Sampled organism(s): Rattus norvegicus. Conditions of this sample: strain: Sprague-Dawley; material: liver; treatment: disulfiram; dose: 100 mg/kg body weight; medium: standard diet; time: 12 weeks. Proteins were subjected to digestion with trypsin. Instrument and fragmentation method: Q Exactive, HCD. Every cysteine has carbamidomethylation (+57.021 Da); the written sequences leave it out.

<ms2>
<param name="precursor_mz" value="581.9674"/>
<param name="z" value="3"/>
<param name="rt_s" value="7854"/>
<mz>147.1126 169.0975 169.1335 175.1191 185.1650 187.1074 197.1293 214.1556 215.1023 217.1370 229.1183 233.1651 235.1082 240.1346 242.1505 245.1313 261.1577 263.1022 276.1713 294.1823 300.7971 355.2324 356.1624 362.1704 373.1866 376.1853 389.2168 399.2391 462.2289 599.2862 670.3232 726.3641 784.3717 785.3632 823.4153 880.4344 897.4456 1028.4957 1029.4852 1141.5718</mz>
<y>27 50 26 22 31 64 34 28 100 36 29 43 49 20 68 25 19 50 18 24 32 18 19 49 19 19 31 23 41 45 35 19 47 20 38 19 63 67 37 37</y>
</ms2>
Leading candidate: VDFLQLMLNAHNNSK
Confidence: very high
Mods: none
Chemical formula: C76H122N22O23S
Theoretical neutral mass: 1742.8774 Da
Precursor error: +1.7 ppm
Cleavages seen: 10 of 14
From protein: Cytochrome P450 3A2 (Cyp3a2, P05183)
Residues: 269-283
Precursor neutral mass: 1742.880 Da
Peaks accounted for: y(1)+ = 147.11 | a(2)+ = 187.11 | int. LQ-CO = 214.16 | b(2)+ = 215.10 | int. LM-CO = 217.14 | int. FL-CO = 233.17 | int. DF-CO = 235.11 | int. LQ = 242.15 | int. LM = 245.13 | int. FL = 261.16 | int. DF = 263.10 | int. LQL = 355.23 | b(3)+ = 362.17 | int. QLM = 373.19 | int. DFL = 376.19 | int. FLQ = 389.22 | y(4)+ = 462.23 | y(5)+ = 599.29 | y(6)+ = 670.32 | y(7)+ = 784.37 | y(8)-NH3+ = 880.43 | y(8)+ = 897.45 | y(9)+ = 1028.50 | y(10)+ = 1141.57